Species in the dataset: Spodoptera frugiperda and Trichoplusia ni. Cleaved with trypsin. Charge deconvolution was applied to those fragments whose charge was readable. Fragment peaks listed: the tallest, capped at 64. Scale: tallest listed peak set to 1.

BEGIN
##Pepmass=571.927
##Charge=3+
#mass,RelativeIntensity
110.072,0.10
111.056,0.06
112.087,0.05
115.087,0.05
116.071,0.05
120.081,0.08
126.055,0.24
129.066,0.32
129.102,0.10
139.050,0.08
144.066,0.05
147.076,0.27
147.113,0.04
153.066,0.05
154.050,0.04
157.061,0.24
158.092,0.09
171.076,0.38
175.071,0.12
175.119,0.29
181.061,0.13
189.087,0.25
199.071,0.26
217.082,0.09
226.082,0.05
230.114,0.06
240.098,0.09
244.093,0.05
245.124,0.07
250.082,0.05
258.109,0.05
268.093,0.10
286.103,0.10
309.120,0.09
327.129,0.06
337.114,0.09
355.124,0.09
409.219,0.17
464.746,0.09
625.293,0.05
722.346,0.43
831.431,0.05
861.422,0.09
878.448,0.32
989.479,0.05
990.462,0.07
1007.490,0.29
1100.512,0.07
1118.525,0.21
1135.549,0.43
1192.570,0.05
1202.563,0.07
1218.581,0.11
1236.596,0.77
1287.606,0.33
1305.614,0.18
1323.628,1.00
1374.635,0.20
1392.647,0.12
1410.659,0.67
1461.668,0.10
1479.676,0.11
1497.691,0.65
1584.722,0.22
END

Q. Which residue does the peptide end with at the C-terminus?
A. Arginine, written R.

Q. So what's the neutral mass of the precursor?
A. 1712.759 Da, found by subtracting 1.00728 from the m/z and multiplying the difference by 3.

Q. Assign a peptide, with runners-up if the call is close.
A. ESSSSTQERPSEFSR (prob. 0.99)

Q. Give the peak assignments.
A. 112.087 = immonium R-NH3, 120.081 = immonium F, 147.076 = int. SS-CO, 157.061 = int. SS-H2O, 158.092 = y1-NH3+, 175.071 = int. SS, 175.119 = y1+, 189.087 = a2+, 199.071 = b2-H2O+, 217.082 = b2+, 230.114 = int. TQ, 240.098 = int. QE-H2O, 245.124 = y2-NH3+, 258.109 = int. QE, 286.103 = b3-H2O+, 409.219 = y3+, 625.293 = y5+, 722.346 = y6+, 861.422 = y7-NH3+, 878.448 = y7+, 989.479 = y8-H2O+, 990.462 = y8-NH3+, 1007.490 = y8+, 1118.525 = y9-NH3+, 1135.549 = y9+, 1218.581 = y10-H2O+, 1236.596 = y10+, 1305.614 = y11-H2O+, 1323.628 = y11+, 1392.647 = y12-H2O+, 1410.659 = y12+, 1479.676 = y13-H2O+, 1497.691 = y13+, 1584.722 = y14+

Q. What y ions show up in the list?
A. y1, y3, y5, y6, y7, y8, y9, y10, y11, y12, y13 and y14.

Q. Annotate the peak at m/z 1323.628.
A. The identity of the m/z 1323.628 peak is y11+: the last 11 residues (STQERPSEFSR), charge 1+.

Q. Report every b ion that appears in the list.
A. b2.

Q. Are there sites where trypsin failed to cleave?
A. Zero.